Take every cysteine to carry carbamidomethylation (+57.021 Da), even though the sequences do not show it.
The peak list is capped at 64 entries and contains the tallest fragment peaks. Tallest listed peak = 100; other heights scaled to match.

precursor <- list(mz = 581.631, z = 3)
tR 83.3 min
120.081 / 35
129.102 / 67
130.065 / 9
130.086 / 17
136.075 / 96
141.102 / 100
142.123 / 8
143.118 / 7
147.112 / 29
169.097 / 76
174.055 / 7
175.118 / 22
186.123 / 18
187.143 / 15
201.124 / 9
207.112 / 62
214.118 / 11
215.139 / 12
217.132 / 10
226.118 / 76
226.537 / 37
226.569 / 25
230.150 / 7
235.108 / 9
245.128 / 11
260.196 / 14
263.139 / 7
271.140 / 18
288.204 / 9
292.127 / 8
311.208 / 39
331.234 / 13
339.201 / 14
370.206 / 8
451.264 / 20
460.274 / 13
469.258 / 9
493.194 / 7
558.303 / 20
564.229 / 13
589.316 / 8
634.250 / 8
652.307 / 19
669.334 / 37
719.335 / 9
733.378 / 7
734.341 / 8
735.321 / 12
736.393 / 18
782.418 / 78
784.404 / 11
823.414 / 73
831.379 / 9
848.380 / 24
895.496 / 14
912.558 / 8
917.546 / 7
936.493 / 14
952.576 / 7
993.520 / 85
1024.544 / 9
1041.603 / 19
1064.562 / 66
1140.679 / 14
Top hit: LTKDGGM(+15.99)EIIW(+31.99)YLR, probability 90%
Mods: oxidation on M7 and dioxidation on W11; Formula: C78H123N19O24S; Calculated monoisotopic mass: 1741.8709 Da; Backbone bonds with an ion: 8 of 13; Taxon: Fervidobacterium pennivorans; Observed mass: 1741.871 Da; Order taken from the database: L1-T2, K3-M7
Peak labels: 136.075 (imm. Y); 175.118 (y(1)); 187.143 (a(2)); 215.139 (b(2)); 288.204 (y(2)); 451.264 (y(3)); 652.307 (y(4)-NH3); 669.334 (y(4)); 719.335 (b(7)); 782.418 (y(5)); 848.380 (b(8)); 895.496 (y(6)); 1024.544 (y(7))

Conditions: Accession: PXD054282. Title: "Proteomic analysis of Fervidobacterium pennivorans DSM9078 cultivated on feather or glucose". The analysed material came from Fervidobacterium pennivorans DSM 9078. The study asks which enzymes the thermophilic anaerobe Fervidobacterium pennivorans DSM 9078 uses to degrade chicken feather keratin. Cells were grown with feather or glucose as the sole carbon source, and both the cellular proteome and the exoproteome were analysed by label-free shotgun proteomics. Sample conditions: strain: DSM 9078; genome: CP003260. Digest: trypsin. These spectra were measured on Orbitrap Exploris 480.